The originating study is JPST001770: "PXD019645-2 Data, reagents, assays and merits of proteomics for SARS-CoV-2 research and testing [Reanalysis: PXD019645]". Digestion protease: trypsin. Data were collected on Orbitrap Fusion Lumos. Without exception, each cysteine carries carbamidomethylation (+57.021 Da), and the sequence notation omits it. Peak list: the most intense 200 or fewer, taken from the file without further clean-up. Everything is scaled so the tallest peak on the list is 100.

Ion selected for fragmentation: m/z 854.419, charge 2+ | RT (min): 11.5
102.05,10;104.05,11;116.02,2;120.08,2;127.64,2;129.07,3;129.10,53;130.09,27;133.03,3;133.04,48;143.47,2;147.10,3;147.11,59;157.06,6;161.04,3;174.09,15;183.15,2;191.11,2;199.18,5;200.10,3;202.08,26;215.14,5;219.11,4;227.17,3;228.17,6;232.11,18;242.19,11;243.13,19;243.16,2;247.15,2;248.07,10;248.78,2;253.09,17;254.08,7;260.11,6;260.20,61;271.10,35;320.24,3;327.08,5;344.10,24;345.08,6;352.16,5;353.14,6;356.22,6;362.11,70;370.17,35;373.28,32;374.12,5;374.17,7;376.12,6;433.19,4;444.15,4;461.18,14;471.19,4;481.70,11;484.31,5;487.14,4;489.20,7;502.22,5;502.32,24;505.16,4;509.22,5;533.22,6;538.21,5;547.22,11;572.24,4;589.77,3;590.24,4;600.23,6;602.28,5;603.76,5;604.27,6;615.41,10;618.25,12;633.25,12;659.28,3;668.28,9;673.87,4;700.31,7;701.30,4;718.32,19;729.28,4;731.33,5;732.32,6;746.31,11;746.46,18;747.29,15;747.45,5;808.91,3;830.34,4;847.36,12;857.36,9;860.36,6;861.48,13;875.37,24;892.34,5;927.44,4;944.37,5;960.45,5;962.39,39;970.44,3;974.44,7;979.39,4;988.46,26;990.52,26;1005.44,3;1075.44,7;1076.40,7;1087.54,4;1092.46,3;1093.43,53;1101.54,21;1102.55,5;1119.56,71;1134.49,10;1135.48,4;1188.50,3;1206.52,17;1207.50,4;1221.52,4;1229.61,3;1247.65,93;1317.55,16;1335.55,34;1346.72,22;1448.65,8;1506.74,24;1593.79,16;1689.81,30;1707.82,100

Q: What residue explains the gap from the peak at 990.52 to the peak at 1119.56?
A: Spacing 129.04 -> glutamate (E), residue mass 129.04.

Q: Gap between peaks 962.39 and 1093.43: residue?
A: The residue matching the gap of 131.04 is methionine (M), residue mass 131.04.

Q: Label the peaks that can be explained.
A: 1707.82 (p), 1247.65 (y10), 1119.56 (y9), 362.11 (b3), 260.20 (y2), 147.11 (y1), 129.10 (y1-18), 1093.43 (b9), 133.04 (immonium C(cam)), 962.39 (b8), 1335.55 (b11), 373.28 (y3), 130.09 (y1-17), 990.52 (y8), 202.08 (b2), 502.32 (y4), 1506.74 (y12), 344.10 (b3-18), 1346.72 (y11), 1101.54 (y9-18), 718.32 (b6), 243.13 (internal LE), 232.11 (internal CV-28), 1206.52 (b10), 1593.79 (y13), 1317.55 (b11-18), 174.09 (a2), 461.18 (b4), 861.48 (y7), 847.36 (b7), 547.22 (b9^2), 104.05 (immonium M), 242.19 (y2-18), 481.70 (b8^2), 615.41 (y5), 102.05 (immonium E), 248.07 (internal SC), 668.28 (b11^2), 1448.65 (b12), 1076.40 (b9-17), 489.20 (internal EDML), 374.17 (internal MLE), 700.31 (b6-18), 376.12 (internal EDM), 260.11 (internal CV), 356.22 (internal LEL), 228.17 (internal VK), 345.08 (b3-17), 603.76 (b10^2), 484.31 (y4-18), 199.18 (internal LL-28), 374.12 (internal EED), 502.22 (internal KEED), 215.14 (internal LE-28), 538.21 (b9-18^2), 444.15 (b4-17), 505.16 (internal EEDM), 701.30 (b6-17), 433.19 (a4), 673.87 (y11^2), 830.34 (b7-17), 227.17 (internal LL), 659.28 (b11-18^2), 1188.50 (b10-18)

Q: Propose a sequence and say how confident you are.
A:
1) NSCVKEEDMLELLK [99%]